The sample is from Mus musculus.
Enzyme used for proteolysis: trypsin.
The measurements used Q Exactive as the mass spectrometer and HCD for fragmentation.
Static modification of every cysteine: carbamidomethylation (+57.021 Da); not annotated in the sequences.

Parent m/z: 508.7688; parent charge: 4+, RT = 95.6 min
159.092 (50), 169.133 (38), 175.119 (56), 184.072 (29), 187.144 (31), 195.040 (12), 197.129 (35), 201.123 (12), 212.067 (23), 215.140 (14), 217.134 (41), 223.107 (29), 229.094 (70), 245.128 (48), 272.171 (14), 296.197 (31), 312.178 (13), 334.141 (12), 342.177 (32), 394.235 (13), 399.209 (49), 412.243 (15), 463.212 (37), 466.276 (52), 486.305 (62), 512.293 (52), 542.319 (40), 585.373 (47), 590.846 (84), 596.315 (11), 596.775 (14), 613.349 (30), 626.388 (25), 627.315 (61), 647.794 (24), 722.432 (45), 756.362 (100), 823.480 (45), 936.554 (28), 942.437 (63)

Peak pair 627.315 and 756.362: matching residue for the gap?
The residue mass of glutamate (E) is 129.043, which matches the gap of 129.047.

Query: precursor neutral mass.
Neutral mass = 4 × (m/z − 1.00728) = 2031.046 Da.

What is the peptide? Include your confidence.
TKPVVTLTSYWEDISHR (confidence 99%)

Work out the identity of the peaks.
175.119 (y1) | 312.178 (y2) | 399.209 (y3) | 512.293 (y4) | 627.315 (y5) | 756.362 (y6) | 942.437 (y7) | 596.775 (y9++) | 626.388 (b6) | 463.212 (y7-NH3++) | 169.133 (PV-CO internal) | 187.144 (TL-CO internal) | 197.129 (PV internal) | 201.123 (VT internal) | 215.140 (TL internal) | 296.197 (PVV internal) | 159.092 (W immonium)

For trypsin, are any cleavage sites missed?
None.